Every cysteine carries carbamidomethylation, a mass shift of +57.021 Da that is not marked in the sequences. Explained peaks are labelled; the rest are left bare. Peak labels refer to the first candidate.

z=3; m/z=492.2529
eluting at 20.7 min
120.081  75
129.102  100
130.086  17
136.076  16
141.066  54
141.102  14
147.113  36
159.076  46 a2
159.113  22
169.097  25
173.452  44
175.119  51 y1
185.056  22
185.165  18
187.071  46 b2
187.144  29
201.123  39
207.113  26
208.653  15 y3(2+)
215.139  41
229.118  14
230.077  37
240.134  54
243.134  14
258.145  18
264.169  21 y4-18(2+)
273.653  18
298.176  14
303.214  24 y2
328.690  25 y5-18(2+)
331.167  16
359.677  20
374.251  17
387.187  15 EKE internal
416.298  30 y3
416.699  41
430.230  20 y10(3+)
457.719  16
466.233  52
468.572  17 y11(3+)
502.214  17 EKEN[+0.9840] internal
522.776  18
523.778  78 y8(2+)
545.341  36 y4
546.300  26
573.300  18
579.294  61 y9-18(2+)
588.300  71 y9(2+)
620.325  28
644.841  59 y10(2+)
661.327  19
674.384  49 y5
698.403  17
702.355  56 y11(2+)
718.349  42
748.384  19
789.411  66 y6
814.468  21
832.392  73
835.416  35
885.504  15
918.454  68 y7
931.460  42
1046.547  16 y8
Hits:
  ADIEKEN[+0.9840]EELKR: 0.99
Elemental formula: C61H103N17O25
Theoretical neutral mass: 1473.7311 Da
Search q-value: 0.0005
Species: Sulfurospirillum multivorans
Order not shown by the fragments: none

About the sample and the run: Species listed for the study: Sulfurospirillum multivorans and Sulfurospirillum cavolei NBRC 109482. Experimental condition: material: cells; extract: crude extract, short SDS gel cleanup. The digesting enzyme was trypsin. Instrument = Orbitrap Fusion; fragmentation = HCD.